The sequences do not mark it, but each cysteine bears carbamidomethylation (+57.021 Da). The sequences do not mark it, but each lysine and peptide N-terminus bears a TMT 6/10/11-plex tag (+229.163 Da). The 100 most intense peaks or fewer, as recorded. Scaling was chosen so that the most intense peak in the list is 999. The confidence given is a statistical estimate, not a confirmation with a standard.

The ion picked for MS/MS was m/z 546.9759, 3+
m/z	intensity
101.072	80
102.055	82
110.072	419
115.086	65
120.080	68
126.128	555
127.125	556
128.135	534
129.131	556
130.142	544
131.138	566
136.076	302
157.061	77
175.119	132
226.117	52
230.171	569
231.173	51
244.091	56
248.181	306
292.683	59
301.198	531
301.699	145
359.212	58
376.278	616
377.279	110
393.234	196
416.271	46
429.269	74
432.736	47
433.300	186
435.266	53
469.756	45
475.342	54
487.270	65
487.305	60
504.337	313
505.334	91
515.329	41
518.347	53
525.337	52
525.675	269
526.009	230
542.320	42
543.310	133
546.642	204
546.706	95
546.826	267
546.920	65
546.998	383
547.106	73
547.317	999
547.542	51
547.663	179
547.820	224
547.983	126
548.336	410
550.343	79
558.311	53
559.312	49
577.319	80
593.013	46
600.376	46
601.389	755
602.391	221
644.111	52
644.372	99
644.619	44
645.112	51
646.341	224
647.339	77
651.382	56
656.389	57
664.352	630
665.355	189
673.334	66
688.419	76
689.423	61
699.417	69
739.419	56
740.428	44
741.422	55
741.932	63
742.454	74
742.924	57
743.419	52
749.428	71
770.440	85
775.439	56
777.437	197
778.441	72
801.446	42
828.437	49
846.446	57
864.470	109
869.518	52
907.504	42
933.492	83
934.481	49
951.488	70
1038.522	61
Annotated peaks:
| m/z | ion |
|---|---|
| 376.278 | y1 +K |
| 504.337 | y2 +Q |
| 601.389 | y3 +P |
| 301.198 | y3++ |
| 688.419 | y4 +S |
| 393.234 | b1 +Y |
| 577.319 | b3 +PS |
| 664.352 | b4 +S |
| 777.437 | b5 +I |
| 864.470 | b6 +S |
| 951.488 | b7 +S |
| 1038.522 | b8 +S |
| 487.305 | y2-NH3 |
| 292.683 | y3-NH3++ |
| 646.341 | b4-H2O |
| 846.446 | b6-H2O |
| 933.492 | b7-H2O |
| 226.117 | internal-PQ |
| 101.072 | immonium Q |
| 136.076 | immonium Y |
| 230.171 | cleaved tag |
| 126.128 | reporter |
| 127.125 | reporter |
| 128.135 | reporter |
| 129.131 | reporter |
| 130.142 | reporter |
| 131.138 | reporter |
| 231.173 | cleaved tag iso1 |
| 301.699 | y3++ iso1 |
| 377.279 | y1 iso1 |
| 602.391 | y3 iso1 |
| 647.339 | b4-H2O iso1 |
| 665.355 | b4 iso1 |
| 689.423 | y4 iso1 |
| 778.441 | b5 iso1 |
Plausible peptides:
1. YPSSISSSPQK, 0.99
Chemical formula: C67[13C]8H121N15[15N]2O23 | Monoisotopic mass: 1637.9030 Da | Cleavages seen: 9 of 10 | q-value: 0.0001 | Precursor neutral mass: 1637.906 Da | Residues the ladder does not order: P2-S3

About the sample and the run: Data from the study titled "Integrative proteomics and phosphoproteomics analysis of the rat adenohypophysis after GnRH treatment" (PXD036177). Sample organism: Rattus norvegicus. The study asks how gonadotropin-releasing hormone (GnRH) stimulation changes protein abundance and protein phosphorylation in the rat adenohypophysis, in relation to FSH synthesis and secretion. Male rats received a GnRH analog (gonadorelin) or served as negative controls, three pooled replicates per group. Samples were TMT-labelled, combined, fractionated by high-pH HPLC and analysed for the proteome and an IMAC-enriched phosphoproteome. Recorded for this sample: material: adenohypophysis; multiplexed conditions: negative control and GnRH (gonadorelin) treated. The protease here was trypsin. Instrument: Q Exactive HF (fragmentation by HCD).